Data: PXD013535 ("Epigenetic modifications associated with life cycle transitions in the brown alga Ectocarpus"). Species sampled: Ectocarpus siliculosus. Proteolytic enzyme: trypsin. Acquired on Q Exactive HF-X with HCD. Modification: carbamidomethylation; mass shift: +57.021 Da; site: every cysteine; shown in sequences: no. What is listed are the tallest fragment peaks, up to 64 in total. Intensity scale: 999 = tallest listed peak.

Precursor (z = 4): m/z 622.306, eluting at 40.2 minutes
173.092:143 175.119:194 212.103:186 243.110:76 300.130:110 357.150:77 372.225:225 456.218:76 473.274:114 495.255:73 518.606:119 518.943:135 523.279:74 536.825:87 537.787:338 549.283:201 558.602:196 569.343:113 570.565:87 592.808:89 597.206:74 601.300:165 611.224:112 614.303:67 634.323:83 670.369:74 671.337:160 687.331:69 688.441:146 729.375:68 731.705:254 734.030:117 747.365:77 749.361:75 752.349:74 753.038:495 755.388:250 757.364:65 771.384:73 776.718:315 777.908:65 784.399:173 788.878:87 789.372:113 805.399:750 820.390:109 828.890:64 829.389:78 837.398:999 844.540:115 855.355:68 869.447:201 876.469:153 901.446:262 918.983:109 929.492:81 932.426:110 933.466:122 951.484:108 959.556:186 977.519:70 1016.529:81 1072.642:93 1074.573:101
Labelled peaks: y1 at 175.119 | y10^2+ at 549.283 | y14^2+ at 788.878 | y15^2+ at 837.398 | y15^3+ at 558.602 | y16^2+ at 901.446 | y16^3+ at 601.300 | y17^3+ at 634.323 | y20^3+ at 734.030 | y21^3+ at 753.038 | y22^3+ at 776.718 | b16^2+ at 752.349 | y15-64^2+ at 805.399 | y15-17^2+ at 828.890 | y16-64^2+ at 869.447 | b3-18 at 212.103 | internal GNQ at 300.130 | internal GGNQ at 357.150 | y15-17^2+ isotope at 829.389
Leading candidate: ASAGGNQVKPGFQM[Oxidation]GGGFRTPSYR 90%
Elemental formula: C107H164N34O33S
Calculated mass: 2485.1921 Da
Matched intensity: 47%
Bonds covered: 10 of 23
From protein: Manganese stabilising protein (PsbO, D8LG03)
Location: 205-228
Order not shown by the fragments: A1-S2, G5-Q7, G11-M14, G17-Y23